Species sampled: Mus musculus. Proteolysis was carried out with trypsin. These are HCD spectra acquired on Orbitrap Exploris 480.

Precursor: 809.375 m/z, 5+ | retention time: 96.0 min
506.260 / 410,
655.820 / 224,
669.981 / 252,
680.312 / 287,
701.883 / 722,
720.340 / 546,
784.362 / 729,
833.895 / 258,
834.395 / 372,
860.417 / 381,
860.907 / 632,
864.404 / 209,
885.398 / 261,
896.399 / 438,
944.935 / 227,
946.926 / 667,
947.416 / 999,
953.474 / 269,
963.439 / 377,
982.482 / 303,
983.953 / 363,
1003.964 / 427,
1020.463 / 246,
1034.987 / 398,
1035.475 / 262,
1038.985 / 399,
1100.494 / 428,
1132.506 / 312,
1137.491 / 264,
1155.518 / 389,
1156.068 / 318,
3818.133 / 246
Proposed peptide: HLDGDYVYHPLQEVNGEALTAEKEHMEETSNPFKD - very likely
Chemical formula: C176H260N46O62S
Backbone bonds with an ion: 9 of 34
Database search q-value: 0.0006
Source protein: N-acetylglucosamine-1-phosphodiester alpha-N-acetylglucosaminidase (Nagpa, Q8BJ48)
Location: 483-517
Protein's organism: Mus musculus
Neutral mass: 4041.839 Da
What each peak is:
506.260 / 410 <y4>,
655.820 / 224 <b11++>,
669.981 / 252 <?>,
680.312 / 287 <?>,
701.883 / 722 <?>,
720.340 / 546 <?>,
784.362 / 729 <b13++>,
833.895 / 258 <b14++>,
834.395 / 372 <b14++ M+1>,
860.417 / 381 <?>,
860.907 / 632 <?>,
864.404 / 209 <?>,
885.398 / 261 <?>,
896.399 / 438 <y15++>,
944.935 / 227 <?>,
946.926 / 667 <y16++>,
947.416 / 999 <?>,
953.474 / 269 <?>,
963.439 / 377 <b8>,
982.482 / 303 <?>,
983.953 / 363 <b17++>,
1003.964 / 427 <?>,
1020.463 / 246 <?>,
1034.987 / 398 <?>,
1035.475 / 262 <?>,
1038.985 / 399 <y18++>,
1100.494 / 428 <b9>,
1132.506 / 312 <?>,
1137.491 / 264 <?>,
1155.518 / 389 <?>,
1156.068 / 318 <?>,
3818.133 / 246 <?>